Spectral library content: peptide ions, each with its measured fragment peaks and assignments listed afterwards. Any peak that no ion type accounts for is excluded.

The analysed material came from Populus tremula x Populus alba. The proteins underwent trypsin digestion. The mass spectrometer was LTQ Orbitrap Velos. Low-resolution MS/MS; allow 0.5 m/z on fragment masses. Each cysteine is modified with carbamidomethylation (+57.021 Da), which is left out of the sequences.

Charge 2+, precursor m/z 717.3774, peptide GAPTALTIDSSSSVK
#1 309.16[1] [b4-18]
#2 315.11[6] [y3-18]
#3 380.20[6] [b5-18]
#4 398.17[5] [b5]
#5 420.24[4] [y4]
#6 483.30[3] [a6]
#7 493.32[6] [b6-18]
#8 507.29[2] [y5]
#9 511.28[9] [b6]
#10 512.35[2] [b6 iso1]
#11 594.31[19] [y6]
#12 595.37[6] [y6 iso1]
#13 612.33[10] [b7]
#14 644.54[35] [y13-18(2+)]
#15 653.50[100] [y13(2+)]
#16 822.44[22] [y8]
#17 823.46[9] [y8 iso1]
#18 840.53[2] [b9]
#19 923.51[37] [y9]
#20 924.47[11] [y9 iso1]
#21 927.54[2] [b10]
#22 1018.64[3] [y10-18]
#23 1036.61[20] [y10]
#24 1037.65[7] [y10 iso1]
Confidence: firm